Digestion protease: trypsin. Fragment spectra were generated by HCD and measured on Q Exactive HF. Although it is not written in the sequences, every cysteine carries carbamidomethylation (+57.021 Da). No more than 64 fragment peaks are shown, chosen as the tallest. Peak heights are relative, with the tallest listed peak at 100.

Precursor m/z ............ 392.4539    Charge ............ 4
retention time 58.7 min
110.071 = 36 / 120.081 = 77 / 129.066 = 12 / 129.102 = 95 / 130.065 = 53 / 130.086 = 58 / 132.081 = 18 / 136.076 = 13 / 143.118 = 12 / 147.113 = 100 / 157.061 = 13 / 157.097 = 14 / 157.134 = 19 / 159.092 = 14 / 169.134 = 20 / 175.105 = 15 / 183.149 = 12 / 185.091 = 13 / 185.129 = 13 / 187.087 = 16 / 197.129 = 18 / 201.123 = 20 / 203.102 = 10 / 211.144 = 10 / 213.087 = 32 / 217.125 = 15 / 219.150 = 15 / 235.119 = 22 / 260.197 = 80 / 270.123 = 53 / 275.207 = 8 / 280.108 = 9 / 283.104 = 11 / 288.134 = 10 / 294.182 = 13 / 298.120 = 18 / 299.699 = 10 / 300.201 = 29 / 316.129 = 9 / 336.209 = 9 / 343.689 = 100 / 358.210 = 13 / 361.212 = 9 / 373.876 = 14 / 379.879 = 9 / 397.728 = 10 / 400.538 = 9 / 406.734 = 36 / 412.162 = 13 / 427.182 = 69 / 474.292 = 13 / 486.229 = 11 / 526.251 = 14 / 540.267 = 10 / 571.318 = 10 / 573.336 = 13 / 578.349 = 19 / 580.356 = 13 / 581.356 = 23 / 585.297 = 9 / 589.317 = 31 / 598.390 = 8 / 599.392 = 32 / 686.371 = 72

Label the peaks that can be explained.
147.11: y_1, 275.21: y_2, 578.35: y_5, 358.21: y_6^2, 406.73: y_7^2, 379.88: y_10^3, 316.13: b_2, 129.10: y_1-H2O, 130.09: y_1-NH3, 397.73: y_7-H2O^2, 298.12: b_2-H2O, 412.16: b_3-H2O, 288.13: a_2, 110.07: immonium H, 159.09: immonium W

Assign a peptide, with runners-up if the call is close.
EWNPDLPHTTTKK (99%)